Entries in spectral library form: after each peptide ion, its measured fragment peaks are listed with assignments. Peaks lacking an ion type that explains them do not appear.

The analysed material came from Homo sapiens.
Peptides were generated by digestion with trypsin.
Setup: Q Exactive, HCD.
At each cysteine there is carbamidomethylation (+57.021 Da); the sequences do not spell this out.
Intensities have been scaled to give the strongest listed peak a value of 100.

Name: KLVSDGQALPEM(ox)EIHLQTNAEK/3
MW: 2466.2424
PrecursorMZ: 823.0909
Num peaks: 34
203.067 11 internal-SD
224.177 26 b2-H2O
227.103 26 internal-PE
242.187 10 b2
251.152 11 internal-IH
257.125 26 internal-GQA
258.146 32 y2-H2O
277.087 10 internal-EM(ox)
301.117 27 internal-DGQ
323.245 11 b3-H2O
341.255 46 b3
347.193 12 y3
372.154 24 internal-DGQA
374.138 12 internal-PEM(ox)
388.150 14 internal-SDGQ
470.749 26 y8 2+
503.183 29 internal-PEM(ox)E
543.317 30 b5
562.286 29 y5
616.271 13 internal-PEM(ox)EI
665.335 14 y11 2+
672.330 26 y6-H2O
673.322 41 y6-NH3
690.344 44 y6
728.391 38 b7
746.379 51 y13-CH4SO 2+
778.380 65 y13 2+
799.435 42 b8
803.429 89 y7
884.525 13 a9
912.522 81 b9
940.490 100 y8
1491.745 89 y13-CH4SO
1555.734 66 y13
Confidence: 0.98

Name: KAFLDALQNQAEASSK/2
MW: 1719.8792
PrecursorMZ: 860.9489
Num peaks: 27
120.082 45 immonium F
129.103 100 y1-H2O
130.087 25 y1-NH3
147.114 37 y1
183.114 8 b2-NH3
200.140 10 b2
233.166 5 internal-FL-CO
234.146 23 y2
243.110 11 internal-QN
261.160 6 internal-FL
321.178 21 y3
329.197 9 b3-H2O
347.208 11 b3
376.191 6 internal-FLD
392.217 32 y4
460.294 11 b4
521.261 9 y5
575.321 8 b5
592.293 11 y6
759.436 9 b7
834.395 20 y8
945.439 9 y9-NH3
962.458 20 y9
1075.554 10 y10
1146.584 24 y11
1261.621 33 y12
1592.764 8 y15
Confidence: 0.99